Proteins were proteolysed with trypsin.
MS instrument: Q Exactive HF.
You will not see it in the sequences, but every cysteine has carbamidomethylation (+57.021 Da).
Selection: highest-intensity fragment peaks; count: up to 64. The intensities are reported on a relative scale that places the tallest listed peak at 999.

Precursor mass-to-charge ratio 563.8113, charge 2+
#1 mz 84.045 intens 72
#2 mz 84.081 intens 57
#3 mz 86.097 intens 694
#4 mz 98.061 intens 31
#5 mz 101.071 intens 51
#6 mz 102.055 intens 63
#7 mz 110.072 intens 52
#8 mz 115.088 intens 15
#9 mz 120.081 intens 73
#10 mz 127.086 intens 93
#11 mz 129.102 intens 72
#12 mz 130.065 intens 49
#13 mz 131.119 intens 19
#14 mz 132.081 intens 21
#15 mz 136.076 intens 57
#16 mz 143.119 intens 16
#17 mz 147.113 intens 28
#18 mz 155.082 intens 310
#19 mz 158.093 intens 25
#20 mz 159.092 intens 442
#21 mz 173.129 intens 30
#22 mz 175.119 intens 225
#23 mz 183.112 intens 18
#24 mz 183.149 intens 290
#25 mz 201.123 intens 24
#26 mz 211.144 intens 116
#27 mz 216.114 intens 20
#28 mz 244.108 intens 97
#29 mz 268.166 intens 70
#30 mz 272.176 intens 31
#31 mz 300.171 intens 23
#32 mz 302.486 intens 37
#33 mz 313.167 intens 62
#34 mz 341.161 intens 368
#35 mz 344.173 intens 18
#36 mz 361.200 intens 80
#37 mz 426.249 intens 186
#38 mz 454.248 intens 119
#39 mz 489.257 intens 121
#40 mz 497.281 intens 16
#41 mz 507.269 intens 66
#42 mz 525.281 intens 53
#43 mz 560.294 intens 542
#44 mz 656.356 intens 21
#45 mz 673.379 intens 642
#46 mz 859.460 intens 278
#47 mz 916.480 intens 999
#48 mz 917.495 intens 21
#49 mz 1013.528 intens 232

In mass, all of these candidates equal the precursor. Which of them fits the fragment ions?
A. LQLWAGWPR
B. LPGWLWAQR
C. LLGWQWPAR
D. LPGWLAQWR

Pick D, LPGWLAQWR. Matched b and y ions: 4 for A, 10 for B, 3 for C and 12 for D.

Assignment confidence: 99%
Identified fragments: [(84.045, "Q-NH3 immonium"), (86.097, "L/I immonium"), (101.071, "Q immonium"), (127.086, "internal PG-CO"), (155.082, "internal PG"), (158.093, "y1-NH3"), (159.092, "W immonium"), (175.119, "y1"), (183.149, "a2"), (211.144, "b2"), (216.114, "internal GW-CO"), (244.108, "internal GW"), (268.166, "b3"), (272.176, "internal WL-CO"), (300.171, "internal WL"), (341.161, "internal PGW"), (344.173, "y2-NH3"), (361.200, "y2"), (426.249, "a4"), (454.248, "b4"), (489.257, "y3"), (507.269, "y8++"), (525.281, "internal PGWLA"), (560.294, "y4"), (656.356, "y5-NH3"), (673.379, "y5"), (859.460, "y6"), (916.480, "y7"), (1013.528, "y8")]